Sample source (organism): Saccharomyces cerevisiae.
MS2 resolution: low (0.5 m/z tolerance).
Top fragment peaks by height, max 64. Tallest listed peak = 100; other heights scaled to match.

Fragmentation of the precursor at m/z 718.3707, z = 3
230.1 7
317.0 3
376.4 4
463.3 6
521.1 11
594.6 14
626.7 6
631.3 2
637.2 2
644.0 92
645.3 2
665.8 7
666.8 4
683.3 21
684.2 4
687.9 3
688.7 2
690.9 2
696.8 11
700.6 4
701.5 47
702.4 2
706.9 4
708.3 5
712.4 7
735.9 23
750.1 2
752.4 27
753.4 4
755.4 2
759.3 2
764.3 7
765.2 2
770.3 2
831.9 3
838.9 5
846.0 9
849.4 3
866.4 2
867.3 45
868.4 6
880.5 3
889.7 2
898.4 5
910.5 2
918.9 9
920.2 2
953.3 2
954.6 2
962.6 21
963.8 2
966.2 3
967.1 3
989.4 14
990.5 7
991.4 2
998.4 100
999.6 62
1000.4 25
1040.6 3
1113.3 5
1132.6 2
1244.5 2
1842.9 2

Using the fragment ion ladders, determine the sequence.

The neutral mass of the precursor (m/z 718.3707, 3+) is 2152.090 Da.

y series (read from the C-terminus; start 19.018, water plus a proton):
y1 376.4: +357.4 = K(+229.16)
y2 463.3: +86.9 = S
y4 683.3: +220.0 = tentatively G + Y, order unknown
y5 1040.6: +357.3 = K(+229.16)
The whole peptide (MH+) lies 1112.5 above the last y ion, matching a gap, left open

The b series is read from the N-terminus and starts from a proton (1.007):
b1 317.0: +316.0 = S with the terminal +229.16
b3 637.2: +320.2 = possibly C(+57.02) + C(+57.02)
b4 752.4: +115.2 = D
b5 867.3: +114.9 = D
b6 966.2: +98.9 = V
b7 1113.3: +147.1 = F

These steps get as far as [TMT6plex]-S[320.2]DDVFK[TMT6plex][220.0]SK[TMT6plex], leaving the gaps open.

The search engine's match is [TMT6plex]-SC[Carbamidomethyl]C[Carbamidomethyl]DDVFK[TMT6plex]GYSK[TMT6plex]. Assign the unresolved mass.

C[Carbamidomethyl]C[Carbamidomethyl] accounts for the 320.2 gap (calc. 320.061).
GY accounts for the 220.0 gap (calc. 220.085).
The peptide's calculated mass is 2152.090 Da.

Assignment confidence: 0.99
Assigned peaks:
mz,ion
376.4,y1
463.3,y2
683.3,y4
1040.6,y5
521.1,y5++
594.6,y6++
644.0,y7++
701.5,y8++
759.3,y9++
838.9,y10++
918.9,y11++
317.0,b1
637.2,b3
752.4,b4
867.3,b5
966.2,b6
1113.3,b7
735.9,b8++
764.3,b9++
846.0,b10++
889.7,b11++
750.1,y9-H2O++
849.4,b5-H2O
880.5,b11-H2O++
712.4,precursor-H2O+++
684.2,y4 M+1
753.4,b4 M+1
868.4,b5 M+1